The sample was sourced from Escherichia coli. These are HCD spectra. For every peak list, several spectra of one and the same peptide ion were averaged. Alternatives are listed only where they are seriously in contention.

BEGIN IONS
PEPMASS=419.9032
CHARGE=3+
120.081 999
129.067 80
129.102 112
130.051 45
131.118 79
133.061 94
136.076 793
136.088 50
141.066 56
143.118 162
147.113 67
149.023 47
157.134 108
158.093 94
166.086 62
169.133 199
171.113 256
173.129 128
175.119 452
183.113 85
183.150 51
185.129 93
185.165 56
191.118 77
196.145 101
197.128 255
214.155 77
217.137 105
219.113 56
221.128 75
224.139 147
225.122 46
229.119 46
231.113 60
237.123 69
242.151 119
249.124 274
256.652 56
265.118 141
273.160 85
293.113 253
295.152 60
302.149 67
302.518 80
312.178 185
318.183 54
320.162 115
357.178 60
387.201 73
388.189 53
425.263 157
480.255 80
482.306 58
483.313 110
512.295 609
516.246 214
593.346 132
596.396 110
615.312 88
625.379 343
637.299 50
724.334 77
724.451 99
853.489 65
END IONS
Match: QLYEVLSLHR (0.99)
PTMs: none
Formula: C57H92N16O16
Share of listed intensity explained: 46%
Cleavages seen: 8 of 9
Peaks accounted for:
m/z 136.076: immonium Y
m/z 158.093: y1-NH3
m/z 175.119: y1
m/z 214.155: a2
m/z 224.139: b2-H2O
m/z 225.122: b2-NH3
m/z 229.119: int. EV
m/z 242.151: b2
m/z 256.652: y4 2+
m/z 265.118: int. YE-CO
m/z 293.113: int. YE
m/z 295.152: y2-NH3
m/z 312.178: y2
m/z 387.201: b3-H2O
m/z 388.189: b3-NH3
m/z 425.263: y3
m/z 512.295: y4
m/z 516.246: b4-H2O
m/z 615.312: b5-H2O
m/z 625.379: y5
m/z 724.451: y6
m/z 853.489: y7